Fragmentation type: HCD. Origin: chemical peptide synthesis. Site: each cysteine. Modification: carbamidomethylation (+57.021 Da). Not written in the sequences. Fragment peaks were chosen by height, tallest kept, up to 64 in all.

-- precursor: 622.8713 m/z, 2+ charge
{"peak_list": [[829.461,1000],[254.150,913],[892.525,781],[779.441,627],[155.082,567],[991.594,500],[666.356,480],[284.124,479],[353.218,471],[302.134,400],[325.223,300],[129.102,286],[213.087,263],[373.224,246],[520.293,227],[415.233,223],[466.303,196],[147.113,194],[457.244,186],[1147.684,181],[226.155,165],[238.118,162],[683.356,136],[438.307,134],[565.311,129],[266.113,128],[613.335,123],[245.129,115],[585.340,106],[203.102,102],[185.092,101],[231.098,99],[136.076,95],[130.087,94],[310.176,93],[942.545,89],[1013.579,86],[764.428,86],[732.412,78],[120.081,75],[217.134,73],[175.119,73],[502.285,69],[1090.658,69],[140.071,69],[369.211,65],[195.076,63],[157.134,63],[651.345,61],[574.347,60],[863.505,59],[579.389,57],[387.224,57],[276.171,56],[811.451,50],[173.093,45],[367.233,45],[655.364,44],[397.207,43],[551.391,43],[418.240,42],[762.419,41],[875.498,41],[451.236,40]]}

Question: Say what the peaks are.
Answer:
120.081,immonium F
129.102,y1-H2O
130.087,y1-NH3
147.113,y1
155.082,b2
226.155,a3
254.150,b3
325.223,a4
353.218,b4
418.240,y3
438.307,a5
466.303,b5
551.391,a6
565.311,y4
574.347,y10^2+
579.389,b6
666.356,y5
762.419,y6-NH3
779.441,y6
875.498,y7-NH3
892.525,y7
991.594,y8
1090.658,y9
1147.684,y10

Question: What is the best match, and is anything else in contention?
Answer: PGVVLLTFRDK [99%]

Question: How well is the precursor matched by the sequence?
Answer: The m/z calculates to 622.8717, so the error is -0.7 ppm.

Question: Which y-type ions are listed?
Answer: y1, y3, y4, y5, y6, y7, y8, y9 and y10.

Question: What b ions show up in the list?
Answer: b2, b3, b4, b5 and b6.

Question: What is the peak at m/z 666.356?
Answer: Identity of m/z 666.356: y5 - the last 5 residues (TFRDK), charge 1+.